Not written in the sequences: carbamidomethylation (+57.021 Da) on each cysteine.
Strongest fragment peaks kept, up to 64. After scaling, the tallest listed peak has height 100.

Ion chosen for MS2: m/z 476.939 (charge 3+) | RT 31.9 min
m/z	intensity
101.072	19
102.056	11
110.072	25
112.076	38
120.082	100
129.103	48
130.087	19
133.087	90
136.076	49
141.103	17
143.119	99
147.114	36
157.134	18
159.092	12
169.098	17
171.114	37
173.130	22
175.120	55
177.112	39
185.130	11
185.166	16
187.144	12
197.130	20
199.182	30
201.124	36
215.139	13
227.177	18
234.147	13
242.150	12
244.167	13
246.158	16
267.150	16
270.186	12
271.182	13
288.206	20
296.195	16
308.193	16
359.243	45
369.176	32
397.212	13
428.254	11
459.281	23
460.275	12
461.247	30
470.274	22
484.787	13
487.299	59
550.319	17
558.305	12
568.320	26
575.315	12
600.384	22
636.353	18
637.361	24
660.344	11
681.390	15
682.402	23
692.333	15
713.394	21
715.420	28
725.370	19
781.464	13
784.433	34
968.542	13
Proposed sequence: VTIM(ox)PK(fo)DIQLAR (85%)
PTMs: oxidation on M4 and formylation on K6 | Chemical formula: C62H109N17O19S | Calculated monoisotopic mass: 1427.7806 Da | Order not shown by the fragments: V1-T2, I3-M4
Ion assignments: y1 at 175.120; y2 at 246.158; y3 at 359.243; y4 at 487.299; y5 at 600.384; y6 at 715.420; y8 at 968.542; y8++ at 484.787; b2 at 201.124; b4 at 461.247; b5 at 558.305; y4-NH3 at 470.274; b3-H2O at 296.195; a2 at 173.130; immonium Q at 101.072

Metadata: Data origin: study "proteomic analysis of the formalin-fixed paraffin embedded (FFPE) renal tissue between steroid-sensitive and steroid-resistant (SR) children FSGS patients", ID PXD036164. Sample: Homo sapiens. Sample details: material: kidney biopsy, formalin-fixed paraffin-embedded; clinical group: focal segmental glomerulosclerosis (children). The digest was prepared with trypsin. For these measurements the instrument was Q Exactive HF and fragmentation was done by HCD.